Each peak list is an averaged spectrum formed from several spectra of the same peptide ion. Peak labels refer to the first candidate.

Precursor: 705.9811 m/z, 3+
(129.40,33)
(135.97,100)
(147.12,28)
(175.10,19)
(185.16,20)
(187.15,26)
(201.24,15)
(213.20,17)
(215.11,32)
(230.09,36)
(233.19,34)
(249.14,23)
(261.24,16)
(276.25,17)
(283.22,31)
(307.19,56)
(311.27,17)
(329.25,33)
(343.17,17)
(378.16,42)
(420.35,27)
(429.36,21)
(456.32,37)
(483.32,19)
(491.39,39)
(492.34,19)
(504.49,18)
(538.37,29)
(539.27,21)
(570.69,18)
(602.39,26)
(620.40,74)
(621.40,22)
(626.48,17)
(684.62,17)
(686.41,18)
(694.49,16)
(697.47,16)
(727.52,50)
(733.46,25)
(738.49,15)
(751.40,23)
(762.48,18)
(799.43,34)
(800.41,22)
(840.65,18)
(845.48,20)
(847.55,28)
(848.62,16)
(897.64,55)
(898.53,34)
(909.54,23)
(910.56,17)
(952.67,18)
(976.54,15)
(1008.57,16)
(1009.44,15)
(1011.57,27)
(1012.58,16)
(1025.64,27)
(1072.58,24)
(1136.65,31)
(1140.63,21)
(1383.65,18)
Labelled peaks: 147.12 y1 +K, 307.19 y2 +C[Carbamidomethyl], 420.35 y3 +L, 491.39 y4 +A, 620.40 y5 +E, 733.46 y6 +I, 847.55 y7 +N, 976.54 y8 +E, 261.24 b2 +LF, 799.43 b7, 1011.57 b9 +PD, 1140.63 b10 +E, 570.69 b10++, 1383.65 b12 +EN, 626.48 b11-H2O++, 233.19 a2, 621.40 y5 13C, 800.41 b7 13C, 848.62 y7 13C, 1012.58 b9 13C
Peptide candidates:
  LFGNHDDPDEENIEALC[Carbamidomethyl]K [99%]
Formula: C89H134N24O34S | Theoretical neutral mass: 2114.9215 Da | Cleavages seen: 11 of 17 | Residues whose order the peaks leave open: L1-F2, G3-D7, P8-D9

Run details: The sample was taken from Zea mays. Dissociation method: HCD. Fragments were measured at unit resolution, so match them within 0.5 m/z.